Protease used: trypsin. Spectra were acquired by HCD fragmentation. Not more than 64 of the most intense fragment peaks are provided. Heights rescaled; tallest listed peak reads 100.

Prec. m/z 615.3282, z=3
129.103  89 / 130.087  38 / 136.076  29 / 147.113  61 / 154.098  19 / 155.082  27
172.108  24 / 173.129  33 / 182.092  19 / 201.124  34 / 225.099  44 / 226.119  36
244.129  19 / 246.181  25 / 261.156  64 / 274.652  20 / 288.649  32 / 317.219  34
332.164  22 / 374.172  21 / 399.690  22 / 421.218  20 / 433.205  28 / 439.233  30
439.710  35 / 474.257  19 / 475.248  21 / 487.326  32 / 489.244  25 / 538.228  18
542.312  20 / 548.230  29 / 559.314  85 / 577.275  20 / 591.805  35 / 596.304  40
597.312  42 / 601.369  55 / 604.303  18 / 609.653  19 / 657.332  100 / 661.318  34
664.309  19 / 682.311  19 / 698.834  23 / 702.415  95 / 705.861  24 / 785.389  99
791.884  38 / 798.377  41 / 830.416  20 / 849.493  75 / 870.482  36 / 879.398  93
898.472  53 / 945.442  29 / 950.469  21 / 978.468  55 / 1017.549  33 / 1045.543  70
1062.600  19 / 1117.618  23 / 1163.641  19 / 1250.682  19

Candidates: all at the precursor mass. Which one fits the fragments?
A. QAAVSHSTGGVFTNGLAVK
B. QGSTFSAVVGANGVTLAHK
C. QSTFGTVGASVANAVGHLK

The answer is A, QAAVSHSTGGVFTNGLAVK. The number of matched b and y ions is 10 for A, 2 for B and 1 for C.

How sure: 0.99
Explained peaks: 129.10 (y1-H2O); 130.09 (y1-NH3); 147.11 (y1); 172.11 (a2); 182.09 (b2-H2O); 246.18 (y2); 288.65 (b6-H2O++); 317.22 (y3); 332.16 (b7-H2O++); 439.23 (b5-H2O); 439.71 (b10-H2O++); 487.33 (y5); 489.24 (b11-H2O++); 577.28 (b6-NH3); 601.37 (y6); 609.65 (p-NH3+++); 664.31 (b7-NH3); 698.83 (b15-H2O++); 702.42 (y7); 849.49 (y8); 879.40 (b10-NH3); 978.47 (b11-NH3); 1062.60 (y11); 1163.64 (y12); 1250.68 (y13)
Likely interfering peptide: RTVAGGDQIFHLDGDNK, charge 3, m/z 614.98; its peaks: 261.16 (y2); 433.21 (y4); 548.23 (y5); 657.33 (b7); 661.32 (y6); 785.39 (b8); 798.38 (y7); 898.47 (b9); 945.44 (y8); 1045.54 (b10)